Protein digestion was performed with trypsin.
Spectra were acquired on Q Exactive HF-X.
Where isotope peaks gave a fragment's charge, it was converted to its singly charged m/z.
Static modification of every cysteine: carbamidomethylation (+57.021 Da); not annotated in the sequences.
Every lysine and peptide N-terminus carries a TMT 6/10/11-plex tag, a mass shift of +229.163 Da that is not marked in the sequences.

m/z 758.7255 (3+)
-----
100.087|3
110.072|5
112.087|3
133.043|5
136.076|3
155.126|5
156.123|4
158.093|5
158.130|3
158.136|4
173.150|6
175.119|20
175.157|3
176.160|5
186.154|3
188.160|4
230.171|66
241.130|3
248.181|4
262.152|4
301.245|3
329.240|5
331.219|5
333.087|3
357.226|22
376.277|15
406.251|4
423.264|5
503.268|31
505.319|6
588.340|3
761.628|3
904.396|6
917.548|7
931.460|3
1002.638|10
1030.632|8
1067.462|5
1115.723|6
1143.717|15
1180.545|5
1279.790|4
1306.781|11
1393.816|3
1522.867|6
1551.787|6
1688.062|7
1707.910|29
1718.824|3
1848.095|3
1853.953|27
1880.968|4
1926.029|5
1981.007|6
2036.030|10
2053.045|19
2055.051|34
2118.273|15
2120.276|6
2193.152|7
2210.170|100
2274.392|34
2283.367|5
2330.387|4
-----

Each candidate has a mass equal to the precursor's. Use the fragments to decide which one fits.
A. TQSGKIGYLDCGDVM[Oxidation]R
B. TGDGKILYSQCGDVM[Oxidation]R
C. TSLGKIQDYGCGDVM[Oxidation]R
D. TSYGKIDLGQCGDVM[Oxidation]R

B fits best. Matched ions (b and y): 3 for A, 9 for B, 3 for C and 4 for D.

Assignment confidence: 0.99
Annotation: [(175.12, "y1"), (331.22, "b1"), (503.27, "b3"), (917.55, "b5"), (1030.63, "b6"), (1143.72, "b7"), (1306.78, "b8"), (1393.82, "b9"), (1853.95, "b13"), (158.09, "y1-NH3"), (357.23, "y3-CH4SO"), (904.40, "y8-CH4SO"), (1067.46, "y9-CH4SO"), (1180.55, "y10-CH4SO"), (1707.91, "y13-CH4SO"), (1002.64, "a6"), (1115.72, "a7"), (333.09, "internal CGD"), (112.09, "immonium R-NH3"), (133.04, "immonium C(cam)"), (136.08, "immonium Y"), (230.17, "whole tag")]